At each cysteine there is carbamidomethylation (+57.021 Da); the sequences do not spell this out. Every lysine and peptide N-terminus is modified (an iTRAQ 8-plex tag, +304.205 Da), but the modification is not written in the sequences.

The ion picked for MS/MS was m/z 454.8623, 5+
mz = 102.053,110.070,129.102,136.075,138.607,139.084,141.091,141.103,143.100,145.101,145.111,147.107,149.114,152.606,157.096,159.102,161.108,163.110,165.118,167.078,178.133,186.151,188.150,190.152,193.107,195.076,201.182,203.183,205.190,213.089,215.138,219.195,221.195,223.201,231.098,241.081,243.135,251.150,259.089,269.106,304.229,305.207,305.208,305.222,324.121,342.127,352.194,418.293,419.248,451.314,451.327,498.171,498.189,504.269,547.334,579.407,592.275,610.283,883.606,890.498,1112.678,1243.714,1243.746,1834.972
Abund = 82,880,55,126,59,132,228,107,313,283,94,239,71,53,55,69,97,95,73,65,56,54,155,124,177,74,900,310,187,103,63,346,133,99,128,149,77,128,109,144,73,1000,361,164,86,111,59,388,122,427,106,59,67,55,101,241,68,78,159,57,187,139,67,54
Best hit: IEETLHMGGN[Deamidated]KK
Posterior probability: 0.95
Modified residues: deamidation on N10
Mass error: -5.2 ppm
Backbone bonds with an ion: 7 of 11
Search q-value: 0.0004
From protein: Uncharacterized protein (Ahy_A06g029141, A0A445CSM1)
Residues: 545-556
Observed mass: 2269.275 Da
Order not fixed by the main ion series: E3-L5, G8-N10
Assignments:
102.053 → imm E
110.070 → imm H
305.208 → tag ion
352.194 → int. TLH
418.293 → b1
451.314 → y1
547.334 → b2
883.606 → y2
890.498 → b5
1112.678 → y5
1243.714 → y6
1834.972 → y11-H2O

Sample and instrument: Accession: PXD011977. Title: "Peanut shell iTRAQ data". Organism of origin: Arachis hypogaea. Proteomic identification and quantitation of peanut shells under different treatment conditions. Samples were iTRAQ-labelled, pooled into two multiplexed sets, and each set was separated into high-pH reversed-phase fractions analysed by LC-MS/MS. Experimental condition: run type: fraction series; material: shell; extract: high-pH reversed-phase peptide fraction; itraq channels: mixed treatment conditions. The proteins underwent trypsin digestion. Note that the instrument was TripleTOF 5600.